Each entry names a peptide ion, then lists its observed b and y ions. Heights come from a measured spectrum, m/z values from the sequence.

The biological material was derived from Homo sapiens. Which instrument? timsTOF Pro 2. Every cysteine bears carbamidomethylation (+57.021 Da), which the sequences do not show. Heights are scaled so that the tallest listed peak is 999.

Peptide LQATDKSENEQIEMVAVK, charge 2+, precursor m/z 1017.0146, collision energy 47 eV
317.218 870 y3
547.327 999 y5
657.357 846 b6
676.370 822 y6
744.389 475 b7
987.474 709 b9
1116.517 81 b10
1376.673 790 y12
1486.702 588 b13

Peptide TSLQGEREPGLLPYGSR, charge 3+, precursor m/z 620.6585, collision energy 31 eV
319.172 189 y3
430.230 396 b4
579.289 999 y5
584.801 851 b11++
622.841 752 y11++
692.373 513 y6
715.873 572 y13++
771.402 513 b14++
772.395 531 b7
779.902 621 y14++
805.457 463 y7
836.444 603 y15++
959.531 342 y9
1055.512 356 b10
1168.596 185 b11

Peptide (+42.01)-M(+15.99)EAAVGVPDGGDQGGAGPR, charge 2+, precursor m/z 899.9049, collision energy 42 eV
319.096 483 b2
390.133 999 b3
457.252 637 y5
461.170 637 b4
514.273 262 y6
560.238 637 b5
617.260 983 b6
642.332 395 y7
716.328 806 b7
757.359 383 y8
814.380 282 y9
871.402 399 y10
986.429 491 y11
1083.481 942 y12
1182.550 419 y13
1239.571 455 y14

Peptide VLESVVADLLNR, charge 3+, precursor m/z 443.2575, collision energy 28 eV
289.162 794 y2
342.202 781 b3
402.246 919 y3
515.330 768 y4
528.303 476 b5
627.371 999 b6
630.357 814 y5
701.394 622 y6
800.462 516 y7
899.531 595 y8

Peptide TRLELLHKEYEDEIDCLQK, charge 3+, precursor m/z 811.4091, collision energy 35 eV
496.306 953 b8++
548.286 855 y4
560.827 533 b9++
642.359 999 b10++
663.313 796 y5
706.880 372 b11++
726.451 825 b6
764.394 699 b12++
776.397 495 y6
785.359 500 y12++
828.915 770 b13++
863.510 372 b7
905.440 614 y7
942.971 453 b15++
991.605 474 b8
1020.467 245 y8
1143.557 728 b18++
1149.509 567 y9

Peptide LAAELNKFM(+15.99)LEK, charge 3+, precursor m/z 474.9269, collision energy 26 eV
385.208 272 b4
389.239 265 y3
463.244 379 y7++
517.771 329 b9++
519.786 301 y8++
536.275 135 y4
584.308 253 y9++
619.826 999 y10++
655.345 777 y11++
683.343 311 y5
811.438 83 y6
925.481 141 y7
1038.565 151 y8

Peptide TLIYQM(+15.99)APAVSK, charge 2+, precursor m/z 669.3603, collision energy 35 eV
404.250 818 y4
501.303 999 y5
572.340 619 y6
719.376 701 y7
766.380 800 b6
847.434 806 y8
1010.498 427 y9
1123.582 894 y10

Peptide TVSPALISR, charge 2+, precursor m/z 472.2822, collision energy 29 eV
288.155 26 b3
375.235 757 y3
488.319 420 y4
559.356 999 y5
656.409 816 y6
743.441 956 y7
842.509 233 y8

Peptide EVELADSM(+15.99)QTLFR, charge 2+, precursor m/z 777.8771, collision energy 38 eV
229.118 758 b2
322.187 859 y2
358.161 907 b3
435.271 999 y3
471.245 767 b4
664.378 883 y5
744.341 555 b7
811.413 309 y6
891.376 381 b8
898.445 613 y7
1013.472 290 y8
1197.593 386 y10

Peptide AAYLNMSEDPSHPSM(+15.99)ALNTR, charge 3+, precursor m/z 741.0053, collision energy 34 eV
306.145 387 b3
453.229 759 y8++
533.272 627 b5
613.801 485 y11++
658.782 354 b12++
664.312 419 b6
671.314 627 y12++
751.344 623 b7
779.352 999 y14++
844.872 667 y15++
901.893 635 y16++
905.451 346 y8
1039.967 91 y18++
1226.595 266 y11